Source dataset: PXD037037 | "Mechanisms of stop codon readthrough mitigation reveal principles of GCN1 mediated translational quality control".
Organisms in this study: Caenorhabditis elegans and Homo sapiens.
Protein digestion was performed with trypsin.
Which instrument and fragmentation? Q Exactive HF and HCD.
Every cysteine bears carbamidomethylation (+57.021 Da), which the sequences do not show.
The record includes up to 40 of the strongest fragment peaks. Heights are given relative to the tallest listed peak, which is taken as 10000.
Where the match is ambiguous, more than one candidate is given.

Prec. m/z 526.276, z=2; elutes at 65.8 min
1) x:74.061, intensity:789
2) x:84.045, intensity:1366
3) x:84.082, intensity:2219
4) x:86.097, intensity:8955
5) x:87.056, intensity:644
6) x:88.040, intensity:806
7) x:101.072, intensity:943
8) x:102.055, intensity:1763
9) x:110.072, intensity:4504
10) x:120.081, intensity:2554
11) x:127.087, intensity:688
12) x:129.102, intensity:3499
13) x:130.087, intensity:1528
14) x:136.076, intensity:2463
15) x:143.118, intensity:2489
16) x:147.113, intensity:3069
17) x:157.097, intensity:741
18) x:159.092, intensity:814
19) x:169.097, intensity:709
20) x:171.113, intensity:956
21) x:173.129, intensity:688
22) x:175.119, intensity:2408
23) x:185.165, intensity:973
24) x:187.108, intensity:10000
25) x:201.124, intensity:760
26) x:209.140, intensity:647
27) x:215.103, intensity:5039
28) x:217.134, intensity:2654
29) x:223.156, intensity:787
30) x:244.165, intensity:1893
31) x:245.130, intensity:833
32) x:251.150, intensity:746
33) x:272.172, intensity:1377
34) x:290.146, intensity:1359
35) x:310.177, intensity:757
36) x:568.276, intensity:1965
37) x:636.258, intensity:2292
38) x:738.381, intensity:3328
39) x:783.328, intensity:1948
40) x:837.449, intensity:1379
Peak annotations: 147.113 y1, 310.177 y2, 568.276 y5, 738.381 y7, 837.449 y8, 215.103 b2, 129.102 y1-18, 130.087 y1-17, 88.040 a1, 187.108 a2, 143.118 internal-GL-28, 157.097 internal-VG, 171.113 internal-GL, 84.082 immonium K-17, 86.097 immonium L/I, 87.056 immonium N, 136.076 immonium Y
Top candidate: DVVGLGSNYK
Chance of being right: 99%
Runners-up: none in contention
PTMs: none
Elemental formula: C46H74N12O16
Theoretical neutral mass: 1050.5346 Da
Explained intensity: 60%
Cleavages seen: 5 of 9
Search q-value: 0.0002
From protein: Neuroblastoma-amplified sequence (smgl-1, P90841)
Protein positions: 1059-1068
Neutral mass: 1050.537 Da
Stretches of unproven order: D1-V2, G4-L5, G6-N8